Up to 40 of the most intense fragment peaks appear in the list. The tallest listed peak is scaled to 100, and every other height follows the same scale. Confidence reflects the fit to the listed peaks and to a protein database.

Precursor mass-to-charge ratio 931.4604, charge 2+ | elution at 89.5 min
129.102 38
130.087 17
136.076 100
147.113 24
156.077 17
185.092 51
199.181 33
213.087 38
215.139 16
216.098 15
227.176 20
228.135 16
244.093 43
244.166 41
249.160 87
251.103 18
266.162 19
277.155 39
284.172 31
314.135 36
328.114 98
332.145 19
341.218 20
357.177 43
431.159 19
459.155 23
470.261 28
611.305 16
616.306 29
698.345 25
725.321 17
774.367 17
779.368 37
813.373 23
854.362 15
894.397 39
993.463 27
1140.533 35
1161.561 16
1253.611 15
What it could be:
1) IINEIINYDYSTFEK, probable, 85%
Modifications: none
Error: -4.5 ppm
Matched intensity: 28%
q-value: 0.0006
Precursor neutral mass: 1860.906 Da
Fragment assignments:
* 129.102 = y1-18
* 130.087 = y1-17
* 136.076 = imm(Y)
* 147.113 = y1
* 199.181 = a2
* 227.176 = b2
* 341.218 = b3
* 357.177 = internal INE
* 470.261 = b4
* 611.305 = y5
* 774.367 = y6

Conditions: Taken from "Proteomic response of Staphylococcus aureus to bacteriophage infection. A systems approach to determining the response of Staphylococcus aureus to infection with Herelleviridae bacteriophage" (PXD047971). The material is from Staphylococcus aureus. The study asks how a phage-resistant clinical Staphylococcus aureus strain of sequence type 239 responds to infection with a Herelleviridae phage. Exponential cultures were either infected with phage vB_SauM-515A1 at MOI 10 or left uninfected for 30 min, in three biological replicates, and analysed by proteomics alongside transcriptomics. The sample: strain: SA191REV (sequence type 239); material: cells; medium: LB. Enzyme used for proteolysis: trypsin. The experiment used Q Exactive HF as its mass spectrometer.